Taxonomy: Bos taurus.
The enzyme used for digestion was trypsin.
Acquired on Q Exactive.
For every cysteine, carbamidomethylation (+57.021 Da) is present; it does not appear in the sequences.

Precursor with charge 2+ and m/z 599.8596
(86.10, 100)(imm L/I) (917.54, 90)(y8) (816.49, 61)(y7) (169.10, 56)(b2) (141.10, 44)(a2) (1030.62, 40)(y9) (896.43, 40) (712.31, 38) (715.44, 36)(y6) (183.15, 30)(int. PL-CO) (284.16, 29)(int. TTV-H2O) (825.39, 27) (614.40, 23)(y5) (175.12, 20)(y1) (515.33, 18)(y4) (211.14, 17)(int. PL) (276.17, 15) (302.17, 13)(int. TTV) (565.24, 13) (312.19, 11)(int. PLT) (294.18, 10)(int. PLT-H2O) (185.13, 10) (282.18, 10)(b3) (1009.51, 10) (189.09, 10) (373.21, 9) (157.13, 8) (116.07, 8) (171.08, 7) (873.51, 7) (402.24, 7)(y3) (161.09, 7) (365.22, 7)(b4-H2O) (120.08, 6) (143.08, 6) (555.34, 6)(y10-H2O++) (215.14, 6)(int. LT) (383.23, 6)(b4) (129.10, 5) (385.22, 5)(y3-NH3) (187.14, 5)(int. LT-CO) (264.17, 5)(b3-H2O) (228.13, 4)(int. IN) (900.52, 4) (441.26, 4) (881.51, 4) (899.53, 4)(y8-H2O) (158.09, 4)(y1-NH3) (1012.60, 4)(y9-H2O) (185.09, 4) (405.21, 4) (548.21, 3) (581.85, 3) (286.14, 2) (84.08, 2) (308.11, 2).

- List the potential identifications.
  APLTTTVINIR
Match confidence: 0.99

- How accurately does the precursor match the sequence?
  The mass error is -2.9 ppm, as the calculated m/z is 599.8613.

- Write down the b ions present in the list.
  b2, b3 and b4.

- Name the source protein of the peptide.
  Interferon-induced transmembrane protein 1 (A0A3Q1MA43), residues 100 to 110; number of other genes with the same peptide: 5.

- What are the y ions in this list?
  y1, y3, y4, y5, y6, y7, y8 and y9.